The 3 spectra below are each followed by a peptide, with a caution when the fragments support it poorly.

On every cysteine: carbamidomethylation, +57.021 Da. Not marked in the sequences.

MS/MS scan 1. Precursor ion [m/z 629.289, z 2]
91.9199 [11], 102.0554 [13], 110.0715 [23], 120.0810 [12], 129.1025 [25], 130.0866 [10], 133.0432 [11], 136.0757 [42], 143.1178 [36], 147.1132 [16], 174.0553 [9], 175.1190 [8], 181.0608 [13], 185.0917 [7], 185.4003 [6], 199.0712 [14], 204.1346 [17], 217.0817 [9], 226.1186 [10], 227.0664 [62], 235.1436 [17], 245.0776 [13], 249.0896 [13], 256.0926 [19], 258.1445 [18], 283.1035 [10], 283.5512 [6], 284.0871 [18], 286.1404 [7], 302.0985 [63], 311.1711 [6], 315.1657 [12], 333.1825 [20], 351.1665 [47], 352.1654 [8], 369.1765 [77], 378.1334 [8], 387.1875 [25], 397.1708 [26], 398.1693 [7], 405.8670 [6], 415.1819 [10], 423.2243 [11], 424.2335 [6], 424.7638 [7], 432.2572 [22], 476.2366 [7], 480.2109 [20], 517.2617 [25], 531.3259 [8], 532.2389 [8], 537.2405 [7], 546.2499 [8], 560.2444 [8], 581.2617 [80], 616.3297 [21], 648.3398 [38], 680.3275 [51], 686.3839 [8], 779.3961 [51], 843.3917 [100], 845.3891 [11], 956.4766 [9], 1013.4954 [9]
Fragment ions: no assignments
Call: no reliable match
Neutral mass: 1256.563 Da

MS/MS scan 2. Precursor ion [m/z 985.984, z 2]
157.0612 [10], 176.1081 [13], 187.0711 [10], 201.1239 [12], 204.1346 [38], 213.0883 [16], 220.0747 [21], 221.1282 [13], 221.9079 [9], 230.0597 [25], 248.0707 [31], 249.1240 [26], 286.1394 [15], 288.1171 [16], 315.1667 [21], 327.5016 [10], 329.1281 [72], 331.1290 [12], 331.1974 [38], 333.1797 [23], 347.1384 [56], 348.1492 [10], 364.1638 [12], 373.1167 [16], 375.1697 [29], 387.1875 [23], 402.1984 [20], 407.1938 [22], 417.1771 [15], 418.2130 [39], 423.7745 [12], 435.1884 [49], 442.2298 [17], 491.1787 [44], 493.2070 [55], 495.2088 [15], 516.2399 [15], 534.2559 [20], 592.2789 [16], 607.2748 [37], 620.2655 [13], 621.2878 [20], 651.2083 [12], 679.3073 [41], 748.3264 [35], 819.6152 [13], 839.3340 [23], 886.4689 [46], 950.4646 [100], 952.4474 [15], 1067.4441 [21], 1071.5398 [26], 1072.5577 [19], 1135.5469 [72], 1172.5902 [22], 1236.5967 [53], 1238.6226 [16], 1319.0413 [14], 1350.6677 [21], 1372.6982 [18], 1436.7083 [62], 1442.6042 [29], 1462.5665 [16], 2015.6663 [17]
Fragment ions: 221.1282 [a2]; 249.1240 [b2]; 286.1394 [int. GEV]; 288.1171 [int. TGE]; 387.1875 [int. TGEV]; 407.1938 [a4]; 417.1771 [b4-H2O]; 435.1884 [b4]; 442.2298 [y4-H2O]; 516.2399 [b5-H2O]; 534.2559 [b5]; 607.2748 [y5]; 621.2878 [b6]; 886.4689 [y8-CH4SO]; 950.4646 [y8]; 1071.5398 [y10-CH4SO]; 1135.5469 [y10]; 1172.5902 [y11-CH4SO]; 1236.5967 [y11]; 1436.7083 [y13]
Call: FTGEVSLTGQPFVM(+15.99)DPTK as its M+1 isotope [90%]
Calculated mass: 1968.9503 Da | Share of listed intensity explained: 40% | Backbone bonds with an ion: 8 of 17 | Neutral mass: 1969.953 Da (M+1 peak)

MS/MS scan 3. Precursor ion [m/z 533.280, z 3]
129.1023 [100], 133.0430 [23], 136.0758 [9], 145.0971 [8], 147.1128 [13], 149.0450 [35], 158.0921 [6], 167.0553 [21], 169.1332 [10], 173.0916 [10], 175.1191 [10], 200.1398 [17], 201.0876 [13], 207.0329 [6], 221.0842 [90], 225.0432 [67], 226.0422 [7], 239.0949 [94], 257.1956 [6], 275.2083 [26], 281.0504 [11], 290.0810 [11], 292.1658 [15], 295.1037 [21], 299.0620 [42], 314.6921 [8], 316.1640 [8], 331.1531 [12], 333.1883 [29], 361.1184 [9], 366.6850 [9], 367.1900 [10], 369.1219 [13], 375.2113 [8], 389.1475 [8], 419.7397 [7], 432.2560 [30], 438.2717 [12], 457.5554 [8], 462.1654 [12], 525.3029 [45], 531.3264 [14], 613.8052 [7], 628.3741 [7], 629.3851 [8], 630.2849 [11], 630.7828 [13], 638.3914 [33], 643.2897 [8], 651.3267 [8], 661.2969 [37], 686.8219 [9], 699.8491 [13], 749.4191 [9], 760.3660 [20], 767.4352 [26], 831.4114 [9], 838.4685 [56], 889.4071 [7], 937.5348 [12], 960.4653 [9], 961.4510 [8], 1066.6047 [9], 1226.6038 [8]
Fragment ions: no assignments
Call: unidentified
Neutral mass: 1596.818 Da

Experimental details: enzyme=trypsin. The peptide ions were fragmented by HCD; the mass spectrometer was Q Exactive.